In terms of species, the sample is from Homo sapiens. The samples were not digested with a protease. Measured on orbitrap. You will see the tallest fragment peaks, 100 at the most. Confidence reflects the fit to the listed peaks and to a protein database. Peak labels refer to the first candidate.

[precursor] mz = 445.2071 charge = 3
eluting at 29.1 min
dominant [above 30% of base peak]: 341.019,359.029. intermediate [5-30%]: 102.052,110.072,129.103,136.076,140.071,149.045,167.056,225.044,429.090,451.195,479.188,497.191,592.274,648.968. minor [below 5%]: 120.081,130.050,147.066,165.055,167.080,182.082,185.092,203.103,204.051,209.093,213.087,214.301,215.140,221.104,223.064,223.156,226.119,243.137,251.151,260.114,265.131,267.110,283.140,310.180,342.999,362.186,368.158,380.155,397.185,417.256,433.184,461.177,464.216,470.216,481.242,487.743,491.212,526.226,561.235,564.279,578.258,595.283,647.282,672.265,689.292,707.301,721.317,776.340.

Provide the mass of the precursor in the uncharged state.
1332.599 Da, found by subtracting 1.00728 from the m/z and multiplying the difference by 3.

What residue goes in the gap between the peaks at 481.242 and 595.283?
The spacing comes out at 114.041. That corresponds to asparagine (N), residue mass 114.043.

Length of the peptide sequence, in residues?
The peptide has 11 residues.

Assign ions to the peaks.
110.072 → Imm-H
136.076 → Imm-Y
182.082 → y_1
203.103 → a_2
213.087 → b_2-18
310.180 → y_2
368.158 → TEH internal
464.216 → y_4-17
479.188 → b_4-18
481.242 → y_4
487.743 → y_8^2
497.191 → b_4
578.258 → y_5-17
592.274 → b_5-18
595.283 → y_5
707.301 → y_6-17
721.317 → b_6-18

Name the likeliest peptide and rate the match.
ETEHLENGNKY
Chance of being right: 99%

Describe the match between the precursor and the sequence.
Theoretical m/z = 445.2055, thus error = +3.6 ppm.